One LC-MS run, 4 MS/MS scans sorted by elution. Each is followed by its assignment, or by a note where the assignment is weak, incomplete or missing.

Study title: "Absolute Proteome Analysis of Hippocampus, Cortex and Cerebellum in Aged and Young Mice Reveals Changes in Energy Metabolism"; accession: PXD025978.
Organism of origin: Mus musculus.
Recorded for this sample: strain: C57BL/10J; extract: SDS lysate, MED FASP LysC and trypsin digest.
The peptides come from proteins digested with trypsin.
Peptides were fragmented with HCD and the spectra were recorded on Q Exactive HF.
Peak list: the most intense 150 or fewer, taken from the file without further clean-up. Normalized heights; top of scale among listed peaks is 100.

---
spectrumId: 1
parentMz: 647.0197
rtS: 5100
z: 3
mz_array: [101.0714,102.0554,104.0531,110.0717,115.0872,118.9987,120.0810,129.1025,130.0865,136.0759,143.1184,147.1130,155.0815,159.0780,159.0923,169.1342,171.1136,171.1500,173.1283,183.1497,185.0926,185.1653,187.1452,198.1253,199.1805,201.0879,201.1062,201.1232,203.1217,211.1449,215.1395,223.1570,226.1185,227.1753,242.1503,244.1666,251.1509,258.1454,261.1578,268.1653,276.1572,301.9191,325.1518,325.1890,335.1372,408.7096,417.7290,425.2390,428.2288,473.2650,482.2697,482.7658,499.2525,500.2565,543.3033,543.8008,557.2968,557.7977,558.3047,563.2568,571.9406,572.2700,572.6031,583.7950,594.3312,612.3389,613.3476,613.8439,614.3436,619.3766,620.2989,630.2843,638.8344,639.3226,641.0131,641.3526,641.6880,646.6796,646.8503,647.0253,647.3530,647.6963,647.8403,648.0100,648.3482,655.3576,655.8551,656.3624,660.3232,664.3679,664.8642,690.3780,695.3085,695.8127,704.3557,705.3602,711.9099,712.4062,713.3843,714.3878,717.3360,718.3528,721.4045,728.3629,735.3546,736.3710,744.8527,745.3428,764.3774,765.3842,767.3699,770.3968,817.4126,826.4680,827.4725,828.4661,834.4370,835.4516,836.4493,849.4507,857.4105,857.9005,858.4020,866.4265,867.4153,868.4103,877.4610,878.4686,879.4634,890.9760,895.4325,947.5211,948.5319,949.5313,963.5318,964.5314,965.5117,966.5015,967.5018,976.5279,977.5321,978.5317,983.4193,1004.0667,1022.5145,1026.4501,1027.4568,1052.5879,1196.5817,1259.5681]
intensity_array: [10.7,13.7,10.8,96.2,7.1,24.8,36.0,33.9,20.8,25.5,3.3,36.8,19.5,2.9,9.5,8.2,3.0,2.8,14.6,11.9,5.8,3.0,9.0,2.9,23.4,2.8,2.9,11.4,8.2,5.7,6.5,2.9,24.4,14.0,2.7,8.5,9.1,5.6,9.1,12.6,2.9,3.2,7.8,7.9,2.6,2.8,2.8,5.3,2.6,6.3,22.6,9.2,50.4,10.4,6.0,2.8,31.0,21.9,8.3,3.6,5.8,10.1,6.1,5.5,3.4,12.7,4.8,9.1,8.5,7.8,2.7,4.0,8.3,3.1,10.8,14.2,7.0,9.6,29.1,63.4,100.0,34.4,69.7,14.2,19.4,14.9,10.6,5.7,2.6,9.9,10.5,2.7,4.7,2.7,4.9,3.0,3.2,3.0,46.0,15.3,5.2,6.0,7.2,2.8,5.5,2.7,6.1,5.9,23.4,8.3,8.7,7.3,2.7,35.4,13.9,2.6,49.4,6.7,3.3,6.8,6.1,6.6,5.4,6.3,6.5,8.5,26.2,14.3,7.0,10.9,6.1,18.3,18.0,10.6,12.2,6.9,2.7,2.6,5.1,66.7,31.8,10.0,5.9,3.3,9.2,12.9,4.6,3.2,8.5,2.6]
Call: FPRYAEIVHLTLPD(-h2o)GTK - weak, 55%; or FPRYAEIVHLTLPDGT(-h2o)K - very weak, 30%
Fragment annotation under the best match:
147.11 → y1
499.25 → y5
612.34 → y6
713.38 → y7
826.47 → y8
963.53 → y9
482.27 → y9++
201.12 → b3++
764.38 → b6
877.46 → b7
976.53 → b8
557.30 → b9++
613.84 → b10++
664.37 → b11++
129.10 → y1-H2O
130.09 → y1-NH3
594.33 → y6-H2O
473.27 → y9-H2O++
655.36 → b11-H2O++
711.91 → b12-H2O++
948.53 → a8
641.01 → prec-H2O+++
641.35 → prec-NH3+++
647.03 → prec+++
159.08 → GT internal
183.15 → LP-CO internal
187.15 → LT-CO internal
201.09 → AE internal
211.14 → LP internal
215.14 → LT internal
223.16 → HL-CO internal
251.15 → HL internal
102.06 → imm(E)
110.07 → imm(H)
120.08 → imm(F)
136.08 → imm(Y)
500.26 → y5 13C
557.80 → b9++ 13C
558.30 → b9++ 13C2
613.35 → y6 13C
614.34 → b10++ 13C
641.69 → prec-NH3+++ 13C
655.86 → b11-H2O++ 13C
656.36 → b11-H2O++ 13C2
664.86 → b11++ 13C
712.41 → b12-H2O++ 13C
714.39 → y7 13C
765.38 → b6 13C
827.47 → y8 13C
878.47 → b7 13C
949.53 → a8 13C
964.53 → y9 13C
977.53 → b8 13C
978.53 → b8 13C2

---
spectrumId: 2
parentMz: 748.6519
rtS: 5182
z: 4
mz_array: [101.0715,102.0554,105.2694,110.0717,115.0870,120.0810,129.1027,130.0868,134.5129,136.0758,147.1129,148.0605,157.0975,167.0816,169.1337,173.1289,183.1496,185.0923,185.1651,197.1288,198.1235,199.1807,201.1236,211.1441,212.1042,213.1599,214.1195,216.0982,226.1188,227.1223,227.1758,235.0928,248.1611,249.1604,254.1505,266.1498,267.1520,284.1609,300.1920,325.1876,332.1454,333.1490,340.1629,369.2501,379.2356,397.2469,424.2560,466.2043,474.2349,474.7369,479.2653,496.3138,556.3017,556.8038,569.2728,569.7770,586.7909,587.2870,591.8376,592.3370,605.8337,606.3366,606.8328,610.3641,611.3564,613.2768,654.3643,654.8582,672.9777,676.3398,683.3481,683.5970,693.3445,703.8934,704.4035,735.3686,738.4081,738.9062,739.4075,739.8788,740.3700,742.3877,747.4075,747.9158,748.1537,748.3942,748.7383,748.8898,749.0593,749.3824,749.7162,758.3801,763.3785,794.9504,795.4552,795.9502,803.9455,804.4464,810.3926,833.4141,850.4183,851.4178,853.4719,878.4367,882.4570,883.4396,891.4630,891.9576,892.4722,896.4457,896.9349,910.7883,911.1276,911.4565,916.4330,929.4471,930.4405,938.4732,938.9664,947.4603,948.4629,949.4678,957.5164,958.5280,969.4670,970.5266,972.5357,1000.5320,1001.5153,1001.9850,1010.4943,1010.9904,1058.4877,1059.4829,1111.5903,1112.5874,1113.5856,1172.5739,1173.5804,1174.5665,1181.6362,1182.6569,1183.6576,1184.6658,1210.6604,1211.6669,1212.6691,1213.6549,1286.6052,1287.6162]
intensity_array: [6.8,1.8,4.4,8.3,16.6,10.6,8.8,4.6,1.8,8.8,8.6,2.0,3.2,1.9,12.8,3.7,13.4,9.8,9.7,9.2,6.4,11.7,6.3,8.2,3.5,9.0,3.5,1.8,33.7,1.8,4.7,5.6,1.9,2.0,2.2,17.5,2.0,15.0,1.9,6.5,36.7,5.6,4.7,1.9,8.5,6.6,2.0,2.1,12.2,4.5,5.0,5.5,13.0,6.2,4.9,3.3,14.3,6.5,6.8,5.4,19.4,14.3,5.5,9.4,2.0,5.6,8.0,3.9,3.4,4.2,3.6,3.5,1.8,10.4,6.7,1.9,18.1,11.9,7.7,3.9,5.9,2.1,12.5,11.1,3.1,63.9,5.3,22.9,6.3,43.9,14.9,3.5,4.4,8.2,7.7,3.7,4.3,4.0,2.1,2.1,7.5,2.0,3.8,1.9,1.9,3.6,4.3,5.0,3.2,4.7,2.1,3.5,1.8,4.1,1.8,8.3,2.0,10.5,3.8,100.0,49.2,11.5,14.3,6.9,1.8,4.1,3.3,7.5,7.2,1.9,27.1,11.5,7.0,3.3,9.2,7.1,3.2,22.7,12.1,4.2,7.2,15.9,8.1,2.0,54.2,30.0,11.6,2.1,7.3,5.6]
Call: PLNVFRTEPGVPVSLVNPQPSSGHFSTK - very strong, 99%
Chemical formula: C135H211N37O40; Matched intensity: 62%; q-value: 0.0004
Fragment annotation:
147.11 → y1
248.16 → y2
676.34 → y6
226.12 → y6+++
763.38 → y7
947.46 → y9
474.23 → y9++
1172.57 → y11
586.79 → y11++
1286.61 → y12
693.34 → y13++
891.46 → y17++
211.14 → b2
325.19 → b3
424.26 → b4
957.52 → b8
479.27 → b8++
1111.59 → b10
556.30 → b10++
1210.66 → b11
605.83 → b11++
654.36 → b12++
703.89 → b13++
803.95 → b15++
129.10 → y1-H2O
130.09 → y1-NH3
929.45 → y9-H2O
1058.49 → y10-NH3
882.46 → y17-H2O++
738.41 → b14-H2O++
794.95 → b15-H2O++
183.15 → a2
1182.66 → a11
157.10 → GV internal
167.08 → PS-H2O internal
169.13 → VP-CO internal
173.13 → SL-CO internal
185.09 → PS internal
185.17 → LV-CO internal
197.13 → VP internal
201.12 → SL internal
212.10 → NP internal
213.16 → LV internal
214.12 → NV internal
254.15 → PGV internal
266.15 → PVS-H2O internal
284.16 → PVS internal
300.19 → VSL internal
340.16 → NPQ internal
397.25 → PVSL internal
466.20 → PSSGH internal
496.31 → PVSLV internal
613.28 → PSSGHF internal
101.07 → imm(Q)
102.06 → imm(E)
110.07 → imm(H)
120.08 → imm(F)
267.15 → PVS-H2O internal 13C
474.74 → y9++ 13C
556.80 → b10++ 13C
587.29 → y11++ 13C
606.34 → b11++ 13C
606.83 → b11++ 13C2
738.91 → b14-H2O++ 13C
739.41 → b14-H2O++ 13C2
795.46 → b15-H2O++ 13C
795.95 → b15-H2O++ 13C2
804.45 → b15++ 13C
891.96 → y17++ 13C
948.46 → y9 13C
949.47 → y9 13C2
958.53 → b8 13C
1059.48 → y10-NH3 13C
1112.59 → b10 13C
1113.59 → b10 13C2
1173.58 → y11 13C
1183.66 → a11 13C
1184.67 → a11 13C2
1211.67 → b11 13C
1212.67 → b11 13C2
1287.62 → y12 13C

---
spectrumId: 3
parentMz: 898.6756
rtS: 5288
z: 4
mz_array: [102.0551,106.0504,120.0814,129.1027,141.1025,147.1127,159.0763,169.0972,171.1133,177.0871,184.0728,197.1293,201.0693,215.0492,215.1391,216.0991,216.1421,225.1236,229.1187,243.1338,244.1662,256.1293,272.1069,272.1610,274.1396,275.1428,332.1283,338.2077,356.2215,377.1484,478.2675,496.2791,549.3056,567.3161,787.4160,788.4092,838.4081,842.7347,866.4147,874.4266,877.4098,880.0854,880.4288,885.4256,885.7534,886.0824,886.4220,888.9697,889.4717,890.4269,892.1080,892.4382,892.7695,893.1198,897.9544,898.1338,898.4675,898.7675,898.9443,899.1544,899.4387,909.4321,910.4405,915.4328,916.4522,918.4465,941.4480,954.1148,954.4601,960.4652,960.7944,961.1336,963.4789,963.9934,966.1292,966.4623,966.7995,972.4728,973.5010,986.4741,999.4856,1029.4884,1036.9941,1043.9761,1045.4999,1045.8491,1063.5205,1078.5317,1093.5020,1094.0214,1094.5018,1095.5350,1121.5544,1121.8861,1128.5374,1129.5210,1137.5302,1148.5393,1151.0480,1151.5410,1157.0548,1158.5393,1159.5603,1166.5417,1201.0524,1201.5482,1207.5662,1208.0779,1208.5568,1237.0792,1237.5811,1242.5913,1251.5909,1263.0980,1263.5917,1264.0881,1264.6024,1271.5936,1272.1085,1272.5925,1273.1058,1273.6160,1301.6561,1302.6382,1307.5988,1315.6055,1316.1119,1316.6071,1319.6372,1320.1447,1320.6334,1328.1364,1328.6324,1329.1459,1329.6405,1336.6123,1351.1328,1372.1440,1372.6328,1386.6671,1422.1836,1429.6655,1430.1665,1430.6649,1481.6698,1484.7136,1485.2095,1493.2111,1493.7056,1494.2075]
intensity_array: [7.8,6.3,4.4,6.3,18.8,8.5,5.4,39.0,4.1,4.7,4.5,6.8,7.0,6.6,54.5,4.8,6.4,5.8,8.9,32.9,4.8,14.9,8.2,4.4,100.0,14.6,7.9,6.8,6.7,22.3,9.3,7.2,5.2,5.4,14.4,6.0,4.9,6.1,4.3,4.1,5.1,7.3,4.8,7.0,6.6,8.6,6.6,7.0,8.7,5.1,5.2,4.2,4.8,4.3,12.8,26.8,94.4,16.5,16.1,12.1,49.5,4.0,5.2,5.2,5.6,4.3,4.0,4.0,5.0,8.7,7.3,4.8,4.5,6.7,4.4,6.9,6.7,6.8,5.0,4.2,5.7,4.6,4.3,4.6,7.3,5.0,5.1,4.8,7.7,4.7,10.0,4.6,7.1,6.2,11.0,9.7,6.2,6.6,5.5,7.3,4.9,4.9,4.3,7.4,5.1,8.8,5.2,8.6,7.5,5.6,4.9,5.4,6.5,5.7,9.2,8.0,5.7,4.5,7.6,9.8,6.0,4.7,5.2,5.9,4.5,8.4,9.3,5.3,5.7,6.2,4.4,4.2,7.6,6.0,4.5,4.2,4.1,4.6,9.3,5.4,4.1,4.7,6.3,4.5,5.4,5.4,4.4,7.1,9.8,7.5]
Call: EILGTAQSVGCNVDGRHPHDIIDDINSGAVECPAS isolated at M+2 - strong, 85%
Chemical formula: C148H237N45O55S2; Matched intensity: 33%; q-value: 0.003
Fragment annotation:
106.05 → y1
177.09 → y2
274.14 → y3
377.15 → y4
243.13 → b2
356.22 → b3
986.47 → b19++
1043.98 → b20++
1157.05 → b22++
1272.11 → b24++
1328.63 → b25++
1493.21 → b29++
159.08 → y2-H2O
256.13 → y3-H2O
1093.50 → y21-NH3++
225.12 → b2-H2O
338.21 → b3-H2O
496.28 → b5-H2O
567.32 → b6-H2O
909.43 → b18-NH3++
1148.54 → b22-NH3++
1263.10 → b24-H2O++
1319.64 → b25-H2O++
1484.71 → b29-NH3++
102.06 → a1
215.14 → a2
216.10 → SGA internal
272.11 → CPA internal
272.16 → LGT internal
332.13 → VEC internal
216.14 → a2 13C
275.14 → y3 13C
1263.59 → b24-H2O++ 13C
1264.09 → b24-H2O++ 13C2
1320.14 → b25-H2O++ 13C
1485.21 → b29-NH3++ 13C
1493.71 → b29++ 13C
1494.21 → b29++ 13C2

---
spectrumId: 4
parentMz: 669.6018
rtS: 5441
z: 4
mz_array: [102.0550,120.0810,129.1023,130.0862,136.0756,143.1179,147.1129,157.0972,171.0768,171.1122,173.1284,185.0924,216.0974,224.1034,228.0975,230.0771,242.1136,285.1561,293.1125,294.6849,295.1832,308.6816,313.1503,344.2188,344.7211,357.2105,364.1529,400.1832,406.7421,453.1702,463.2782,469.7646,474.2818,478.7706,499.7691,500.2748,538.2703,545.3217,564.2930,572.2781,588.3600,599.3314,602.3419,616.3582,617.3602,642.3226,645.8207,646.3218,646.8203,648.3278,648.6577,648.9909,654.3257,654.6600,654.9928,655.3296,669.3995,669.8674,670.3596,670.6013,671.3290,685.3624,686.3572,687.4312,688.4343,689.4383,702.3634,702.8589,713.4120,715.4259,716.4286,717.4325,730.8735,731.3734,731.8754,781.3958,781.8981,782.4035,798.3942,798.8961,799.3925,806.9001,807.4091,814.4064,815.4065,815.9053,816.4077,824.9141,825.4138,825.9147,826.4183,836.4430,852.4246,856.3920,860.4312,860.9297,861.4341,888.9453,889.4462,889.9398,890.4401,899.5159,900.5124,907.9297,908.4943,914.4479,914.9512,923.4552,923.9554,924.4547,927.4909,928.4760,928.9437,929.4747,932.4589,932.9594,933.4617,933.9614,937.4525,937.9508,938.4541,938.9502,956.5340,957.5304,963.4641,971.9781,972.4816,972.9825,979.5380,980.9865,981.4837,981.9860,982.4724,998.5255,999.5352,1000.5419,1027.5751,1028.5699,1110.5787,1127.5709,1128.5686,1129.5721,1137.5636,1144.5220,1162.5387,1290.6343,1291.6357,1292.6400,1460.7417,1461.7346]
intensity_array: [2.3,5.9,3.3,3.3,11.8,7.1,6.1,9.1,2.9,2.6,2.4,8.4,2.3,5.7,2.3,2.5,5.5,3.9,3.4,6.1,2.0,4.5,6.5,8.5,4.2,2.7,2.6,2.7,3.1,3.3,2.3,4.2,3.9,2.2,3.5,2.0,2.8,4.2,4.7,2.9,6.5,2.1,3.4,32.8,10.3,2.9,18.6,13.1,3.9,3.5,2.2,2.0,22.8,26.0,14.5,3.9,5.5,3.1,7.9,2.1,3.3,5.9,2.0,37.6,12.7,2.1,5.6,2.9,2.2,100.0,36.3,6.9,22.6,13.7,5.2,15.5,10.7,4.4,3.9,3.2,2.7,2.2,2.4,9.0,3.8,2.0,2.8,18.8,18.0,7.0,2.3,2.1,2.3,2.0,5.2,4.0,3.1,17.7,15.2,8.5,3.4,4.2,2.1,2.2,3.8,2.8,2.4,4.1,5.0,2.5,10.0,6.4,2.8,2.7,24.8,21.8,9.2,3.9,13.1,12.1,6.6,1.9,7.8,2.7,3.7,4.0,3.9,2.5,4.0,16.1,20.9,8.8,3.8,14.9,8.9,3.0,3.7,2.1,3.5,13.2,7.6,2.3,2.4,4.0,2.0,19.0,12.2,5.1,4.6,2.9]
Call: GLFRAAVPSGASTGIYEALELRD(-h2o)GDK - weak, 45%; or GLFRAAVPSGASTGIYEALELRDGD(-h2o)K - weak, 40%
Fragment annotation under the best match:
147.11 → y1
572.28 → y5
685.36 → y6
814.41 → y7
927.49 → y8
998.53 → y9
499.77 → y9++
1127.57 → y10
564.29 → y10++
1290.63 → y11
645.82 → y11++
702.36 → y12++
1460.74 → y13
730.87 → y13++
781.40 → y14++
824.91 → y15++
860.43 → y16++
888.95 → y17++
932.46 → y18++
980.99 → y19++
654.33 → y19+++
171.11 → b2
474.28 → b4
545.32 → b5
616.36 → b6
308.68 → b6++
715.43 → b7
406.74 → b8++
899.52 → b9
956.53 → b10
478.77 → b10++
1027.58 → b11
129.10 → y1-H2O
130.09 → y1-NH3
923.46 → y18-H2O++
971.98 → y19-H2O++
599.33 → b6-NH3
469.76 → b10-H2O++
143.12 → a2
588.36 → a6
687.43 → a7
157.10 → PS-CO internal
185.09 → PS internal
216.10 → SGA internal
224.10 → PSG-H2O internal
242.11 → PSG internal
293.11 → YE internal
313.15 → PSGA internal
364.15 → YEA internal
400.18 → PSGAS internal
102.06 → imm(E)
120.08 → imm(F)
136.08 → imm(Y)
500.27 → y9++ 13C
617.36 → b6 13C
646.32 → y11++ 13C
646.82 → y11++ 13C2
654.66 → y19+++ 13C
654.99 → y19+++ 13C2
655.33 → y19+++ 13C3
688.43 → a7 13C
689.44 → a7 13C2
702.86 → y12++ 13C
716.43 → b7 13C
717.43 → b7 13C2
731.37 → y13++ 13C
731.88 → y13++ 13C2
781.90 → y14++ 13C
782.40 → y14++ 13C2
815.41 → y7 13C
816.41 → y7 13C2
825.41 → y15++ 13C
825.91 → y15++ 13C2
826.42 → y15++ 13C3
860.93 → y16++ 13C
861.43 → y16++ 13C2
889.45 → y17++ 13C
900.51 → b9 13C
923.96 → y18-H2O++ 13C
924.45 → y18-H2O++ 13C2
932.96 → y18++ 13C
933.46 → y18++ 13C2
933.96 → y18++ 13C3
957.53 → b10 13C
972.48 → y19-H2O++ 13C
972.98 → y19-H2O++ 13C2
981.48 → y19++ 13C
981.99 → y19++ 13C2
999.54 → y9 13C
1000.54 → y9 13C2
1028.57 → b11 13C
1128.57 → y10 13C
1129.57 → y10 13C2
1291.64 → y11 13C
1292.64 → y11 13C2
1461.73 → y13 13C